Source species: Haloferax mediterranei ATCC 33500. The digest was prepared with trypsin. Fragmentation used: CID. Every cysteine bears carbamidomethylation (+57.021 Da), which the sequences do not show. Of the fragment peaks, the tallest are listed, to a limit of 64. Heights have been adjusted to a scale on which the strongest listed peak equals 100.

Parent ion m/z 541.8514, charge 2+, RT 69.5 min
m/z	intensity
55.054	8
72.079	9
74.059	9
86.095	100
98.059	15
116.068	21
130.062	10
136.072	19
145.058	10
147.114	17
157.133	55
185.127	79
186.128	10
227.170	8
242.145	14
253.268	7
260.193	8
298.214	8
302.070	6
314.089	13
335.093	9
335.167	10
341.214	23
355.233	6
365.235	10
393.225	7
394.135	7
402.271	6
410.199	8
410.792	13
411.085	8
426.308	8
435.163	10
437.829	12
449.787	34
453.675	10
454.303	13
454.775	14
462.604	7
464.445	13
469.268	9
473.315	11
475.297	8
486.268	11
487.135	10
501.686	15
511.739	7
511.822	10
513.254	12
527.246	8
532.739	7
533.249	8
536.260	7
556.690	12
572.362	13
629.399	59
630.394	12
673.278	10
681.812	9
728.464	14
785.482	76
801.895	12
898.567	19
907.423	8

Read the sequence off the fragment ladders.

Precursor m/z = 541.8514, charge = 2+, neutral mass = 1081.688 Da.

y-ion series, C-terminus onward, starting at 19.018 (water plus a proton):
y1 147.114: +128.096 = K
y2 260.193: +113.079 = L/I
y4 402.271: +142.078 = maybe A + A
y5 473.315: +71.044 = A
y ion 629.399: +156.084 = tentatively R, or G + V, order unknown
y ion 728.464: +99.065 = V
y ion 785.482: +57.018 = G
y ion 898.567: +113.085 = L/I
The last y ion falls 184.13 short of MH+, which corresponds to tentatively A + L/I, order unknown

The b-ion series, read from the N-terminus, with a start of 1.007 (one proton):
b2 185.127: +184.120 = tentatively A + L/I, order unknown
b3 298.214: +113.087 = L/I
b4 355.233: +57.019 = G
b5 454.303: +99.070 = V

Reading, N- to C-terminus: <184.120>LGV<156.084>A<142.078>LK (unresolved stretches are given as masses). Leu and Ile weigh the same, so both are written L.

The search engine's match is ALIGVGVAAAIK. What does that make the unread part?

AL accounts for the 184.120 gap (calc. 184.121).
GV accounts for the 156.084 gap (calc. 156.090).
AA accounts for the 142.078 gap (calc. 142.074).
Its calculated mass is 1081.686 Da, and the precursor gives 1081.688.

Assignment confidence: near certain
Annotated peaks:
- immonium V, 72.079
- immonium L/I, 86.095
- y1, 147.114
- a2, 157.133
- b2, 185.127
- b2 M+1, 186.128
- y2, 260.193
- b3, 298.214
- b4, 355.233
- y4, 402.271
- a5, 426.308
- y10++, 449.787
- b5, 454.303
- y5, 473.315
- y7, 629.399
- y8, 728.464
- y9, 785.482
- y10, 898.567